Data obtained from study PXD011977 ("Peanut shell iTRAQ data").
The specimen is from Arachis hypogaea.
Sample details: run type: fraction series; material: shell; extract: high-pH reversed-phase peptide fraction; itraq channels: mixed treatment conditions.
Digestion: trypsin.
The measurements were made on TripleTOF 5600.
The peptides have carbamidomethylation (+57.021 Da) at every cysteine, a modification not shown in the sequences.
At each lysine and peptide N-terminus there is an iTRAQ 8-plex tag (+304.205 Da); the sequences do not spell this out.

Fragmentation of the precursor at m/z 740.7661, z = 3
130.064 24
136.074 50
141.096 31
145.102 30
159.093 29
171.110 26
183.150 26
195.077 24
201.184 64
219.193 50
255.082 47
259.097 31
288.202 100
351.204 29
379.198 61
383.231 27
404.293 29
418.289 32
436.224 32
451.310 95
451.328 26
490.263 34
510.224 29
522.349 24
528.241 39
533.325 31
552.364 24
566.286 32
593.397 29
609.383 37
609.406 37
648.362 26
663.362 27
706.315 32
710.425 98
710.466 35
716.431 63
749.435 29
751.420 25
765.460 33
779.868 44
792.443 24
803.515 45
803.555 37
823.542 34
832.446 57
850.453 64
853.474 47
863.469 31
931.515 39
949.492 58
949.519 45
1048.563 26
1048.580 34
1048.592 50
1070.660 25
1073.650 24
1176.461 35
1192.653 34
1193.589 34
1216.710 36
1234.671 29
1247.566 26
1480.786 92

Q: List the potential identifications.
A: LDDTTVVVSYITGTK
P(correct): 0.99
Could also be: none

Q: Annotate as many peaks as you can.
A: y1 = 451.310, y2 = 552.364, y3 = 609.383, y4 = 710.425, b1 = 418.289, b2 = 533.325, b3 = 648.362, b5 = 850.453, b6 = 949.519, b7 = 1048.580, b9 = 1234.671, b5-18 = 832.446, b6-18 = 931.515, imm Y = 136.074

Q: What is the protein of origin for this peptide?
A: Protein phosphatase (Ahy_B06g086099, A0A444YWU5), residues 480 to 494.

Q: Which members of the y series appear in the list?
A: y1, y2, y3 and y4.